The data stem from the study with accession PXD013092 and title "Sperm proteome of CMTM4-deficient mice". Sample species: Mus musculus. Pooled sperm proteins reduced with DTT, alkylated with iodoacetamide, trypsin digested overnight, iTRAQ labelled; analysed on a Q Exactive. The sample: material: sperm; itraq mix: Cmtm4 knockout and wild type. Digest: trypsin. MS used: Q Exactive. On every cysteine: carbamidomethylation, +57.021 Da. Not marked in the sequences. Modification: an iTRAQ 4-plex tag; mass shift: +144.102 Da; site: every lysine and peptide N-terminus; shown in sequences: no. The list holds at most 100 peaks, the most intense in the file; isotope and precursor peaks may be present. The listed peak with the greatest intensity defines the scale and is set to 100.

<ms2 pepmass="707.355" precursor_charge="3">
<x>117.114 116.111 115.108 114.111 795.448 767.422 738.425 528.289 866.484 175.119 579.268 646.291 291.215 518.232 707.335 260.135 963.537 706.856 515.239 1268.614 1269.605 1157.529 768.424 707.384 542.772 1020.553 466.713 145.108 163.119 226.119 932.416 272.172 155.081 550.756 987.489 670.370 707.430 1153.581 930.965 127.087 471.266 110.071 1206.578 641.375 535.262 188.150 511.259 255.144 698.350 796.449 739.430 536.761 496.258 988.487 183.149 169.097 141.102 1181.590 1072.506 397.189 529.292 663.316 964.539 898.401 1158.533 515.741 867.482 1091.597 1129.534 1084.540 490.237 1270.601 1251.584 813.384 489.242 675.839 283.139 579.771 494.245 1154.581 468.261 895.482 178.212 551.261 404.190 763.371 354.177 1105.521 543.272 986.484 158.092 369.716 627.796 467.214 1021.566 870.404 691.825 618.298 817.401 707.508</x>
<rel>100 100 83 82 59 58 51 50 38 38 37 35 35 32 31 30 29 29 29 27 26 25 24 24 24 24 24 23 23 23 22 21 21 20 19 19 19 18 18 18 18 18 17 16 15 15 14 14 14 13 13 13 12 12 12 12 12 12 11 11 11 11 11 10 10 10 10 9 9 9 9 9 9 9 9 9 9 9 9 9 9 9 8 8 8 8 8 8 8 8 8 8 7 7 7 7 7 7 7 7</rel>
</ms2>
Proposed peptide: N[Deamidated]GDRGETGPAGPAGPIGPAGAR - firm
Modified residues: deamidation on N1
Chemical formula: C85[13C]3H142N29[15N]O31
Theoretical neutral mass: 2119.0528 Da
Backbone bonds with an ion: 12 of 21
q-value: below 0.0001
Protein match: Collagen alpha-1(I) chain (Col1a1, P11087)
Protein positions: 1052-1073
Fragment ions: 114.111 [reporter ion], 115.108 [reporter ion], 116.111 [reporter ion], 117.114 [reporter ion], 127.087 [int(GP-CO)], 141.102 [int(PA-CO)], 145.108 [intact tag], 155.081 [int(GP)], 158.092 [y1-NH3], 169.097 [int(PA)], 175.119 [y1], 226.119 [int(GPA)], 260.135 [b1], 283.139 [int(GPAG)], 369.716 [y8++], 404.190 [a3], 466.713 [b8++], 467.214 [b8++ isotope], 471.266 [y5], 511.259 [y6-NH3], 515.239 [b9++], 515.741 [b9++ isotope], 528.289 [y6], 529.292 [y6 isotope], 550.756 [b10++], 551.261 [b10++ isotope], 579.268 [b11++], 579.771 [b11++ isotope], 627.796 [b12++], 641.375 [y7], 663.316 [b13++], 691.825 [b14++], 738.425 [y8], 739.430 [y8 isotope], 795.448 [y9], 796.449 [y9 isotope], 866.484 [y10], 867.482 [y10 isotope], 930.965 [y21++], 932.416 [b8], 963.537 [y11], 964.539 [y11 isotope], 1020.553 [y12], 1091.597 [y13], 1129.534 [a11], 1157.529 [b11], 1158.533 [b11 isotope]